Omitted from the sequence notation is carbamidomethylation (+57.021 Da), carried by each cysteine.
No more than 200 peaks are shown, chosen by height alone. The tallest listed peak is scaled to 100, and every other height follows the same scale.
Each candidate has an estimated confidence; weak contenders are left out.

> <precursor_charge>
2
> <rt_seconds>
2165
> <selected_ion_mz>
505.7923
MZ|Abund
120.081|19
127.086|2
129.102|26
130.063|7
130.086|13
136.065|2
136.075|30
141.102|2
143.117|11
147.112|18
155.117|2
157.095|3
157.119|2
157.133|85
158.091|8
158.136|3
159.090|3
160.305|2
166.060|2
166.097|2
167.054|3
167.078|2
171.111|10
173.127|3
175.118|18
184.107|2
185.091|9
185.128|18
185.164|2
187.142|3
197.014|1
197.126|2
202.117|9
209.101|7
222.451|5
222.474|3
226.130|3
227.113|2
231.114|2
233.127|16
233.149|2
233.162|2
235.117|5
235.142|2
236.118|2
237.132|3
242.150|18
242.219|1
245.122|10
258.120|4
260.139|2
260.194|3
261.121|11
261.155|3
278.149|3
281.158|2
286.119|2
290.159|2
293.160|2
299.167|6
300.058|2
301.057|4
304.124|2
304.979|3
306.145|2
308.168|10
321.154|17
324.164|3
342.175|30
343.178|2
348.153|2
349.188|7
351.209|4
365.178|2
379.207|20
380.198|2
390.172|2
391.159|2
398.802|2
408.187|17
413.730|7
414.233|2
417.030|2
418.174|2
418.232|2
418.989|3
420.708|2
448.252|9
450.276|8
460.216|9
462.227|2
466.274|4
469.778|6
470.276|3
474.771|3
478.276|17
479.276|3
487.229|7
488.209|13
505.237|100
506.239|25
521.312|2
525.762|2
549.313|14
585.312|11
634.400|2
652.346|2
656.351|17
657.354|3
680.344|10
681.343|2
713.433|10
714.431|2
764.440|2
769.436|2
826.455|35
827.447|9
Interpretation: AIGLAHVAMK
Confidence in the match: 99%
Bonds covered: 8 of 9
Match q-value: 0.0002
Precursor neutral mass: 1009.570 Da
Marked peaks:
mz,ion
129.102,y1-H2O
130.086,y1-NH3
147.112,y1
157.133,a2
158.136,a2 13C
185.128,b2
242.150,b3
260.139,y2-H2O
261.121,y2-NH3
278.149,y2
293.160,y5^2
308.168,int. AHV
349.188,y3
379.207,int. GLAH
413.730,y8^2
414.233,y8^2 13C
448.252,y4
585.312,y5
656.351,y6
657.354,y6 13C
769.436,y7
826.455,y8

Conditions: Material from Mus musculus was analysed. The sample: material: male germ cells; fraction: fraction 5. The digesting enzyme was trypsin. Instrument used: Q Exactive HF. Fragmentation used: HCD.